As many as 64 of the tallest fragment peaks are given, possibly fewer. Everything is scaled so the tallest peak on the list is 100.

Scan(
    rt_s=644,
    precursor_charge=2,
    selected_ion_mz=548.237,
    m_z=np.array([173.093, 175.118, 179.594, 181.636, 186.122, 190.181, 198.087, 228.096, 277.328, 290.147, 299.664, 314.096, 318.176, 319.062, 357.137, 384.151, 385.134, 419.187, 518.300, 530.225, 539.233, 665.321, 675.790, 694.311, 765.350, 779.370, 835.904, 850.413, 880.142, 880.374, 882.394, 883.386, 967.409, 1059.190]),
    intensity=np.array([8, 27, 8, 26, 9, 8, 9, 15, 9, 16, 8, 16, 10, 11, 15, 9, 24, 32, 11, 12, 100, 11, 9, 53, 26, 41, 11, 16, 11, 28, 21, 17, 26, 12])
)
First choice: QSDAFQEDR, probability 99%
Mods: none; Calculated monoisotopic mass: 1094.4629 Da; Intensity explained: 55%; Bond coverage: 7 of 8; Source protein: Aspartate aminotransferase, cytoplasmic (AAT2, P23542); Residues: 91-99; Cleavage: one end was not made by the enzyme
Assignments: 175.118 = y1; 198.087 = b2-H2O; 290.147 = y2; 314.096 = b3-NH3; 384.151 = b4-H2O; 385.134 = b4-NH3; 419.187 = y3; 539.233 = p-H2O++; 694.311 = y5; 765.350 = y6; 880.374 = y7; 967.409 = y8

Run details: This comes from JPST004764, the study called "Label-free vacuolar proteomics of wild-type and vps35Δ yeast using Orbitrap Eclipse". Biological source: Saccharomyces cerevisiae. Conditions of this sample: strain: BY4741; material: isolated vacuoles; genotype: wild type; time: stationary phase. The protein sample was treated with trypsin for digestion. Measured on Orbitrap Eclipse (HCD).